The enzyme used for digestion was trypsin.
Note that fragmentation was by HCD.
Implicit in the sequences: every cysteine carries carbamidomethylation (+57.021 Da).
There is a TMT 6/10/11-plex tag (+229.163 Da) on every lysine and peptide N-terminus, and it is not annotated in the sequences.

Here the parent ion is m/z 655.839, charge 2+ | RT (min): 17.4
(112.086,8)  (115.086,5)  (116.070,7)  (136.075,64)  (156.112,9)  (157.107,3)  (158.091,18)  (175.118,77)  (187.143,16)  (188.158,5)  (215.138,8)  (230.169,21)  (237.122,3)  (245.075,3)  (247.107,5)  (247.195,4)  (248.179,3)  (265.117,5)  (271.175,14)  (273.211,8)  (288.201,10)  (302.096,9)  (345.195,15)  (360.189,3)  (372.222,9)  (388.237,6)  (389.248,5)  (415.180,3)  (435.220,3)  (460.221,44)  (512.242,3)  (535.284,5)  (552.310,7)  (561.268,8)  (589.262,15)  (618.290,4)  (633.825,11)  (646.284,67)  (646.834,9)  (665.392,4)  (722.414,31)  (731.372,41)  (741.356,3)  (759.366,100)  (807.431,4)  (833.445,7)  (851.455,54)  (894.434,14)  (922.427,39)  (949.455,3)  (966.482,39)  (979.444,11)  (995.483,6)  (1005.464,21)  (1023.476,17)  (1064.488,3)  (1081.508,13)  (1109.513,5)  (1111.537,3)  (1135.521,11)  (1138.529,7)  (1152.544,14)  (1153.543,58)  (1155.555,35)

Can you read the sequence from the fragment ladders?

The uncharged mass of the precursor at m/z 655.839 (2+) is 1309.663 Da.

From a start of water plus a proton (19.018), the y ions read from the C-terminal end:
y1 175.118: +156.100 = R
y2 288.201: +113.083 = L/I
y3 389.248: +101.047 = T
y4 552.310: +163.062 = Y
y5 665.392: +113.082 = L/I
y6 722.414: +57.022 = G
y7 851.455: +129.041 = E
y8 966.482: +115.027 = D
MH+ exceeds the last y ion by 344.19, corresponding to D with the terminal +229.16

b ions, from the N-terminus, starting at a proton (1.007):
b1 345.195: +344.188 = D with the terminal +229.16
b2 460.221: +115.026 = D
b3 589.262: +129.041 = E
b4 646.284: +57.022 = G
b5 759.366: +113.082 = L/I
b6 922.427: +163.061 = Y
b7 1023.476: +101.049 = T
Last b ion to whole peptide (MH+, less water): 269.18 = perhaps L/I + R (order unknown)

DDEGLYTLR is the matched peptide, and its calculated mass is 1309.672 Da. These steps cannot tell L from I.

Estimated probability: 99%
Annotated peaks: 112.086 is imm R-NH3, 136.075 is imm Y, 157.107 is y1-H2O, 158.091 is y1-NH3, 175.118 is y1, 187.143 is internal-TL-CO, 215.138 is internal-TL, 230.169 is tag ion, 237.122 is internal-YT-CO, 245.075 is internal-DE, 247.107 is internal-YT-H2O, 265.117 is internal-YT, 271.175 is y2-NH3, 288.201 is y2, 302.096 is internal-DEG, 345.195 is b1, 372.222 is y3-NH3, 389.248 is y3, 415.180 is internal-DEGL, 435.220 is internal-GLYT, 460.221 is b2, 535.284 is y4-NH3, 552.310 is y4, 561.268 is a3, 589.262 is b3, 618.290 is a4, 646.284 is b4, 646.834 is parent-H2O^2, 665.392 is y5, 722.414 is y6, 731.372 is a5, 741.356 is b5-H2O, 759.366 is b5, 833.445 is y7-H2O, 851.455 is y7, 894.434 is a6, 922.427 is b6, 949.455 is y8-NH3, 966.482 is y8, 995.483 is a7, 1005.464 is b7-H2O, 1023.476 is b7